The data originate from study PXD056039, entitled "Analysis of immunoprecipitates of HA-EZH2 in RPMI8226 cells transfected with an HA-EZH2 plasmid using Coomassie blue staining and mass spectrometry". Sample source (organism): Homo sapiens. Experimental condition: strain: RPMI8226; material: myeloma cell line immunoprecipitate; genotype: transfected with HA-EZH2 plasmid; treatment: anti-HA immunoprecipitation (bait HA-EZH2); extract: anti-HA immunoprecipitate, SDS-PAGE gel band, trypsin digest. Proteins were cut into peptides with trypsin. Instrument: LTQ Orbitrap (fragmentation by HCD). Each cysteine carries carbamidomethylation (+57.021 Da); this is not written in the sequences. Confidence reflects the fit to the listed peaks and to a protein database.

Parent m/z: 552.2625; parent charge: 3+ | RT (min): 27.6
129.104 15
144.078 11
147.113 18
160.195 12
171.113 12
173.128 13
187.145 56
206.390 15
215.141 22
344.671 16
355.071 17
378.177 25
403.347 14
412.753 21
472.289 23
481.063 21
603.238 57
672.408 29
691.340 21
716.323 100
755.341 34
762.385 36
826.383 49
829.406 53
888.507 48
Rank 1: DSRDELLASM[Oxidation]M[Oxidation]AGVK
Assignment confidence: 0.90
Modified residues: oxidation on M10 and oxidation on M11; Molecular formula: C66H115N19O26S2; Calculated mass: 1653.7702 Da; Precursor mass error: -2.7 ppm; Intensity explained: 52%; Bonds covered: 5 of 14; Observed mass: 1653.766 Da
What each peak is: 147.113: y1, 755.341: y7, 378.177: y7++, 826.383: y8, 603.238: b5, 716.323: b6, 829.406: b7, 129.104: y1-H2O, 762.385: y8-CH4SO